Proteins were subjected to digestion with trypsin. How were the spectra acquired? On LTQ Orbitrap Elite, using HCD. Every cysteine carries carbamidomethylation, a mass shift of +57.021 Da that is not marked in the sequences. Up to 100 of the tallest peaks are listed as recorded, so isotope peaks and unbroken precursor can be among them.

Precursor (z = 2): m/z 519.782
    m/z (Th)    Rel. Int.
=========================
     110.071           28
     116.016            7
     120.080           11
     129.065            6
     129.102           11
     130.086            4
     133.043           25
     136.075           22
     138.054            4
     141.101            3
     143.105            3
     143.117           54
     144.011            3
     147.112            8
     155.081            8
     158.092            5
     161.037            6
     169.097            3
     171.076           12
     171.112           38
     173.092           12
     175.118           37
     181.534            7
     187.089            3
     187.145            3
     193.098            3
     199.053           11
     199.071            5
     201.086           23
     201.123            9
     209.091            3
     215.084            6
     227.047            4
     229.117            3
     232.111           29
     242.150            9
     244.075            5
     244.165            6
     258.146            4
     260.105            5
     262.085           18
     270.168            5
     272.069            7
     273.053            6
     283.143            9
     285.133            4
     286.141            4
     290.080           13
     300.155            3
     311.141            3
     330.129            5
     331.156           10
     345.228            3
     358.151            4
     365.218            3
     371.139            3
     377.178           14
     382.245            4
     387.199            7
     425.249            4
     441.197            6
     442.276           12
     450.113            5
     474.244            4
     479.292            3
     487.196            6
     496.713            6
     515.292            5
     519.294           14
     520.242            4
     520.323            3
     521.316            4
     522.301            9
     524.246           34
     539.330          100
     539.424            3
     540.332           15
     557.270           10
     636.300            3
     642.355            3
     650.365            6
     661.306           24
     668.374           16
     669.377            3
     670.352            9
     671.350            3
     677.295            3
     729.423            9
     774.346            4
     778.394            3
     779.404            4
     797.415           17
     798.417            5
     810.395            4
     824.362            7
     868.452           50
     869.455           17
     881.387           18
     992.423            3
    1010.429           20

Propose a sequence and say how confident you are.
AVAEEPPGLR (prob. 99%)

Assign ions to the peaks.
a2 = 143.117 | y1-NH3 = 158.092 | b2 = 171.112 | y1 = 175.118 | b3 = 242.150 | y5 2+ = 270.168 | int VAE = 300.155 | int AEE = 330.129 | y3 = 345.228 | int PPGL = 365.218 | y4-NH3 = 425.249 | y4 = 442.276 | y5-NH3 = 522.301 | y5 = 539.330 | y5 iso1 = 540.332 | y6-H2O = 650.365 | y6 = 668.374 | y6 iso1 = 669.377 | y7-H2O = 779.404 | y7 = 797.415 | y7 iso1 = 798.417 | y8 = 868.452 | y8 iso1 = 869.455
Probably co-isolated: CECVEGYHFSDR [z=3] - b2 = 290.080 | y3 = 377.178 | b3 = 450.113 | y4 = 524.246 | y5 = 661.306 | y7 = 881.387 | y8 = 1010.429